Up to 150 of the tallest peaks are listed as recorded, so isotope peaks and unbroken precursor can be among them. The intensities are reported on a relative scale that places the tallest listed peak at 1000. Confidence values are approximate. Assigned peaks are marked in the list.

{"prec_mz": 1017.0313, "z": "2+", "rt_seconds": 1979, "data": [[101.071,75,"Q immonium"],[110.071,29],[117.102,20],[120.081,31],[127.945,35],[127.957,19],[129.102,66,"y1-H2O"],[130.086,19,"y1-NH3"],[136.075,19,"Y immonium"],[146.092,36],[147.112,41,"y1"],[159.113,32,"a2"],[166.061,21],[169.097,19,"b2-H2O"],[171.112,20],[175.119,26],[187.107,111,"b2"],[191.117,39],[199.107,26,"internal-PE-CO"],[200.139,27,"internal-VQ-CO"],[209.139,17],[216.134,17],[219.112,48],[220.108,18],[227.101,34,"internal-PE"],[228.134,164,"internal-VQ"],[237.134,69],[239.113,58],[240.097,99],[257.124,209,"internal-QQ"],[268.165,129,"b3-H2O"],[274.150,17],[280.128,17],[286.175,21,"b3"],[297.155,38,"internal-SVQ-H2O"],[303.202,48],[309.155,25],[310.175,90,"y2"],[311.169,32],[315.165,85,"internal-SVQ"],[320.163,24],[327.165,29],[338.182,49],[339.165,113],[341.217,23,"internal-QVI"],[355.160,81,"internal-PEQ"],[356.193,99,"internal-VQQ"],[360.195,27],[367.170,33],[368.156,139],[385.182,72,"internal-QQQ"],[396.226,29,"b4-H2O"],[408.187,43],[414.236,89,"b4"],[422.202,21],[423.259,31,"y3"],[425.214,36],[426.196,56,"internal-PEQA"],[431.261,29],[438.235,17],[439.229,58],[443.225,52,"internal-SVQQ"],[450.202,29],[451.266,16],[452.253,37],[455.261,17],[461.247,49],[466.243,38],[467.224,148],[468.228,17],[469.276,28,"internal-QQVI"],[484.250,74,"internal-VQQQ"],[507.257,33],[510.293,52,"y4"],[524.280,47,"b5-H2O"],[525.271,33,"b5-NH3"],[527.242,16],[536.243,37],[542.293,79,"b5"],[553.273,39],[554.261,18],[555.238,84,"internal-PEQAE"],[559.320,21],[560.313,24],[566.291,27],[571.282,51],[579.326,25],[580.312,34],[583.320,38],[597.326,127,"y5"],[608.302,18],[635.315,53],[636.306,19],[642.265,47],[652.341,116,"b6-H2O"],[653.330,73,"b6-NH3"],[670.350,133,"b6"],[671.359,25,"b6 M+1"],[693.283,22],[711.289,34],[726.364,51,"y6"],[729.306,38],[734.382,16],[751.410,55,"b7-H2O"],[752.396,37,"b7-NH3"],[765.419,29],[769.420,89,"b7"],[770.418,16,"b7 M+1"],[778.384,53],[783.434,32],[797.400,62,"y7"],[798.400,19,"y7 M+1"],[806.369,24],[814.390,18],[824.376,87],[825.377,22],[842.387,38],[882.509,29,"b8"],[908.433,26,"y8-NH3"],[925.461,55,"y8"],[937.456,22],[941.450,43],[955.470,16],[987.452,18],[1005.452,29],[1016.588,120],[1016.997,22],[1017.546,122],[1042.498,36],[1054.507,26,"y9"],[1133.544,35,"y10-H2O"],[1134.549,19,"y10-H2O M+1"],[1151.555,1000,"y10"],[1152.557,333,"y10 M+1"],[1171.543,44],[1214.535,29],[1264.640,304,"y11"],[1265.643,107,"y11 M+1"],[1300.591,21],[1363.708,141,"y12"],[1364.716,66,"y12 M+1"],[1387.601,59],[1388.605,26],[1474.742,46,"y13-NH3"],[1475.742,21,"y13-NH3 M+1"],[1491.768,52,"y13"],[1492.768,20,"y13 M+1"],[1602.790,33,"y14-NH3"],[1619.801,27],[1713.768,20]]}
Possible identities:
1. VSVQQQVIPEQAESSIYK (prob. 99%)
PTMs: none; Cleavages seen: 16 of 17; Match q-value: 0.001; Measured neutral mass: 2032.048 Da; Order not shown by the fragments: V1-S2

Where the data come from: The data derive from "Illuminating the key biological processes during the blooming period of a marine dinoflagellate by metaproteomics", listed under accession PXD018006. Biological source: Prorocentrum donghaiense. Sample conditions: material: cells (field phytoplankton); setting: coastal sea, dinoflagellate bloom area; extract: tryptic peptides, high-pH reversed-phase fraction. Digest: trypsin. Recorded with HCD fragmentation (instrument: Q Exactive HF).